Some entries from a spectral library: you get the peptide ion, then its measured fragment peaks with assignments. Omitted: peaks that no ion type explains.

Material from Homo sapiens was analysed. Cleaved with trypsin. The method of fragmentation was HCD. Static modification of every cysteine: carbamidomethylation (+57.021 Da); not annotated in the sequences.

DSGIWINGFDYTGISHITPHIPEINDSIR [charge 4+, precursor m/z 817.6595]
120.080   12 [F immonium]
136.075   16 [Y immonium]
159.091   25 [W immonium]
172.071   8 [int. NG]
173.128   4 [int. IS-CO]
175.119   9 [y1]
185.055   11 [b2-H2O]
201.123   5 [int. IS]
203.066   4 [b2]
207.124   5 [int. PH-CO]
227.102   4 [int. PE]
228.134   5 [int. IN]
235.118   9 [int. PH]
242.077   40 [b3-H2O]
260.087   18 [b3]
272.175   30 [int. IW-CO]
285.155   4 [int. ING]
300.170   8 [int. IW]
319.139   6 [int. NGF]
320.123   5 [int. GFD]
345.176   21 [a4]
373.171   18 [b4]
375.234   13 [y3]
434.166   6 [int. NGFD]
472.244   19 [y8++]
531.255   4 [a5]
559.250   13 [b5]
604.303   6 [y5]
645.842   4 [y11++]
717.387   9 [y6]
821.435   4 [y14++]
846.428   7 [y7]
864.953   9 [y15++]
943.482   100 [y8]
950.006   9 [y17++]
1000.529   11 [y18++]
1056.565   9 [y9]
1082.061   8 [y19++]
1139.574   11 [y20++]
1241.618   6 [y22++]
1290.678   25 [y11]
1298.640   9 [y23++]
1391.726   14 [y12]
1504.819   4 [y13]
P(correct): 99%

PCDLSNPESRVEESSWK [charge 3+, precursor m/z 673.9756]
129.103   29 [y1-H2O]
130.087   25 [y1-NH3]
133.043   5 [C(cam) immonium]
147.113   36 [y1]
159.092   50 [W immonium]
201.123   7 [int. LS]
229.118   6 [int. DL]
230.097   43 [a2]
258.091   43 [b2]
276.066   13 [int. CD]
333.193   17 [y2]
373.118   38 [b3]
389.150   9 [int. CDL]
420.224   7 [y3]
486.204   13 [b4]
507.260   16 [y4]
554.276   29 [y9++]
573.236   6 [b5]
636.298   7 [y5]
667.324   41 [y11++]
667.967   13 [p-H2O+++]
687.276   9 [b6]
692.812   4 [b12++]
724.348   20 [y12++]
758.853   4 [y13-H2O++]
767.862   49 [y13++]
791.844   5 [b14-H2O++]
824.404   44 [y14++]
835.364   7 [b15-H2O++]
872.911   8 [y15-H2O++]
881.918   95 [y15++]
952.925   7 [y16-H2O++]
953.425   12 [y16-NH3++]
961.934   100 [y16++]
1333.647   8 [y11]
P(correct): 99%